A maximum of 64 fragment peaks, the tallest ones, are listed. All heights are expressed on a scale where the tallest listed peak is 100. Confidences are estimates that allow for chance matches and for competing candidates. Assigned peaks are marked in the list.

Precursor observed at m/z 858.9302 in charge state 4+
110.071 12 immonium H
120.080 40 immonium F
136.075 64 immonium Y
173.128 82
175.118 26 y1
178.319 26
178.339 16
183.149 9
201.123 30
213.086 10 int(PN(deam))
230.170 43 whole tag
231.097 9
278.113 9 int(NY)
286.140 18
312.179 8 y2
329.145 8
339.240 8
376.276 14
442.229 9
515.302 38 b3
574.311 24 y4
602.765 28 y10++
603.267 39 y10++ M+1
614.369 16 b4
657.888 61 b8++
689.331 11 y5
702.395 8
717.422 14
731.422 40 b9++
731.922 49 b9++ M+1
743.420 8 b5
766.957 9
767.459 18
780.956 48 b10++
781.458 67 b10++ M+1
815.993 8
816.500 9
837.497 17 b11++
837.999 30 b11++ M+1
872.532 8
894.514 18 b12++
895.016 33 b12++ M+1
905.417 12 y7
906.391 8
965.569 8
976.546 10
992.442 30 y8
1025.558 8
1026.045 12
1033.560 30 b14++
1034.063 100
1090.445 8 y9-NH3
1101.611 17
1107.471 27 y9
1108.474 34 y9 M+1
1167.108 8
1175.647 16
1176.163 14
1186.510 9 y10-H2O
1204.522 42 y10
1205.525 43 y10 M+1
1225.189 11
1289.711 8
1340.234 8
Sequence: (tmt)-GLDVEDVK(tmt)FVINYDYPN(deam)SSEDYVHR
Confidence in the match: 0.90
Mods: a TMT 6/10/11-plex tag on the N-terminus, a TMT 6/10/11-plex tag on K8 and deamidation on N17 | Chemical formula: C149[13C]8H232N34[15N]2O50 | Bonds covered: 17 of 24 | Source protein: Probable ATP-dependent RNA helicase DDX17 (DDX17, Q92841) | Measured neutral mass: 3431.692 Da | Stretches of unproven order: G1-D3, D6-K8, Y13-D14, S19-E20, Y22-V23

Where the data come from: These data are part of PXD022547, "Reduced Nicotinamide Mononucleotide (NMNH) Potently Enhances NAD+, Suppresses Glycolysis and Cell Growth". In terms of species, the sample is from Homo sapiens. Sample conditions: material: cultured cells. Digestion of the proteins employed trypsin. The spectra come from Orbitrap Fusion Lumos, and fragmentation was by HCD.